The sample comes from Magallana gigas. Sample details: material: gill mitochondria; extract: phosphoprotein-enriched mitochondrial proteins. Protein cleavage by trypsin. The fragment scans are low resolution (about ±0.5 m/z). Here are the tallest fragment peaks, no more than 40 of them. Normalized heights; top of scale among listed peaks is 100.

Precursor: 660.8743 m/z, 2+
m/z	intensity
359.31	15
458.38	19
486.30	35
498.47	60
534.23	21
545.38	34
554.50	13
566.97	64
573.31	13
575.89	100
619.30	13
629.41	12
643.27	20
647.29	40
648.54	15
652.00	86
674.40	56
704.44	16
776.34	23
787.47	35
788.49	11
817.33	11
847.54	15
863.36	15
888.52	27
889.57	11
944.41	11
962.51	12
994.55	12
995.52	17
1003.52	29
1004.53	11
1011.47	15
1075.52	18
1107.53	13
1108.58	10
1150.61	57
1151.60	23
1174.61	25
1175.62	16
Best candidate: AVFDTLESVIVK (prob. 99%)
Formula: C61H101N13O19
Theoretical neutral mass: 1319.7337 Da
Share of listed intensity explained: 74%
Bonds covered: 10 of 11
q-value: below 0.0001
Taxon: Magallana gigas
Order taken from the database: A1-V2
What each peak is: 359.31 (y3+) | 458.38 (y4+) | 534.23 (b5+) | 545.38 (y5+) | 566.97 (y10-H2O++) | 575.89 (y10++) | 619.30 (a6+) | 647.29 (b6+) | 652.00 (parent-H2O++) | 674.40 (y6+) | 776.34 (b7+) | 787.47 (y7+) | 788.49 (y7+ isotope) | 863.36 (b8+) | 888.52 (y8+) | 889.57 (y8+ isotope) | 944.41 (b9-H2O+) | 962.51 (b9+) | 1003.52 (y9+) | 1004.53 (y9+ isotope) | 1075.52 (b10+) | 1150.61 (y10+) | 1151.60 (y10+ isotope) | 1174.61 (b11+) | 1175.62 (b11+ isotope)